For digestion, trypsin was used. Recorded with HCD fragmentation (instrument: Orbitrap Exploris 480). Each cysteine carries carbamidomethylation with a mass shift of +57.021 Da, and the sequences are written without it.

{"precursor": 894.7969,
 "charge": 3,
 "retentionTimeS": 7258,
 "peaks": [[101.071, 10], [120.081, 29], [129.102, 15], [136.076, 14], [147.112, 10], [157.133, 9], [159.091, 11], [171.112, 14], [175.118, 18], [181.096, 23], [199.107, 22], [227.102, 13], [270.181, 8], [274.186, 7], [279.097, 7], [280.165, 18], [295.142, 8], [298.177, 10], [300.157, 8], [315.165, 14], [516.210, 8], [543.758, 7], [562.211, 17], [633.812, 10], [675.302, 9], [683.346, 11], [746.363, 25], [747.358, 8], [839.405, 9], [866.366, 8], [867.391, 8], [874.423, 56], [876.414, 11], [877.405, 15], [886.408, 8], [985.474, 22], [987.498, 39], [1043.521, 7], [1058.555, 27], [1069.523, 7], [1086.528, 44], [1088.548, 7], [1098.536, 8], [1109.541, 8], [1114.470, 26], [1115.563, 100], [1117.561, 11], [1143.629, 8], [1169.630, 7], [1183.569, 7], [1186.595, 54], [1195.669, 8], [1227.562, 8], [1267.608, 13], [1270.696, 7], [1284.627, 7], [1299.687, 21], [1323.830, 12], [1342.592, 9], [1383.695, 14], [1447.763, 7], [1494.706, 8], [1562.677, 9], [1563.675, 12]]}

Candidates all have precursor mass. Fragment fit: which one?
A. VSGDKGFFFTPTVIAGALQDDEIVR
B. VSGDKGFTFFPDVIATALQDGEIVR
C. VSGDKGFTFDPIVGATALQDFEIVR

Selected: A, VSGDKGFFFTPTVIAGALQDDEIVR. How many b and y ions does each candidate match? 15 for A, 5 for B and 3 for C.

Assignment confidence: very strong
Annotation: 101.071: Imm-Q, 120.081: Imm-F, 171.112: TP-CO internal, 175.118: y1, 181.096: TP-H2O internal, 199.107: TP internal, 274.186: y2, 280.165: PTV-H2O internal, 295.142: FF internal, 298.177: PTV internal, 543.758: b10++, 633.812: b12-H2O++, 683.346: b13-H2O++, 746.363: y6, 874.423: y7, 985.474: b9, 987.498: y8, 1058.555: y9, 1086.528: b10, 1098.536: y10-NH3, 1115.563: y10, 1183.569: b11, 1186.595: y11, 1267.608: b12-NH3, 1284.627: b12, 1299.687: y12, 1383.695: b13